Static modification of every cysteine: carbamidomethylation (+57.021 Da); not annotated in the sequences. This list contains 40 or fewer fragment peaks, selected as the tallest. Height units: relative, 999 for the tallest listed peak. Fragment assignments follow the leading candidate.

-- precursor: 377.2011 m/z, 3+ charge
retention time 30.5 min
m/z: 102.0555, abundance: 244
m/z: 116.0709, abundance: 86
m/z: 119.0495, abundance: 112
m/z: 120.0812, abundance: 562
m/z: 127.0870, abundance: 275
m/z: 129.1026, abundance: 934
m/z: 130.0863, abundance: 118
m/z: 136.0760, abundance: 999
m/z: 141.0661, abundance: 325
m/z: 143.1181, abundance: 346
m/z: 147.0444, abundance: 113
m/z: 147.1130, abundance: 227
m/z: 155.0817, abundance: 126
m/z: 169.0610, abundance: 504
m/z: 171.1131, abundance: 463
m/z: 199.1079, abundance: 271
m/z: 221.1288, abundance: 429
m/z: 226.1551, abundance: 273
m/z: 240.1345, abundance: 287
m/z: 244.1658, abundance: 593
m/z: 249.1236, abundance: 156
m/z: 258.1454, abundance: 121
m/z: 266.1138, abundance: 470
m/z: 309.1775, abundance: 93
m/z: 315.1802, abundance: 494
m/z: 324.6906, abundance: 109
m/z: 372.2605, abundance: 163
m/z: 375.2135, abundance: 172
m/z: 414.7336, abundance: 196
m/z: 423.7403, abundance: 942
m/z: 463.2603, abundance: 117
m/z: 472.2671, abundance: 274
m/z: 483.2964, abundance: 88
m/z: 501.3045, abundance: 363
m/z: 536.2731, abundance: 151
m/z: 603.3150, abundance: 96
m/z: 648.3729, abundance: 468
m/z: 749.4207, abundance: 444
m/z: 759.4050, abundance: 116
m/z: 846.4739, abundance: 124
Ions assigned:
147.1130 y1 +K
244.1658 y2 +P
372.2605 y3 +K
501.3045 y4 +E
648.3729 y5 +F
324.6906 y5^2+
749.4207 y6 +T
375.2135 y6^2+
846.4739 y7 +P
423.7403 y7^2+
472.2671 y8^2+ +P
315.1802 y8^3+
129.1026 y1-H2O
130.0863 y1-NH3
226.1551 y2-H2O
483.2964 y4-H2O
414.7336 y7-H2O^2+
463.2603 y8-H2O^2+
169.0610 b2-H2O
266.1138 b3-H2O
102.0555 a1
127.0870 int. GP-CO
155.0817 int. GP
171.1131 int. PT-CO
199.1079 int. PT
221.1288 int. TF-CO
240.1345 int. EK-H2O
249.1236 int. TF
258.1454 int. EK
603.3150 int. PTFEK
120.0812 F immonium
Rank 1: EGPPTFEKPK (prob. 0.99)
Error: -0.0 ppm
Backbone bonds with an ion: 8 of 9
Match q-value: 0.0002
Observed mass: 1128.581 Da

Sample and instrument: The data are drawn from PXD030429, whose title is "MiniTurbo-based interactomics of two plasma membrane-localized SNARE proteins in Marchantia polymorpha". Biological source: Marchantia polymorpha. Enzyme used for proteolysis: trypsin. Run on Q Exactive, fragmented with HCD.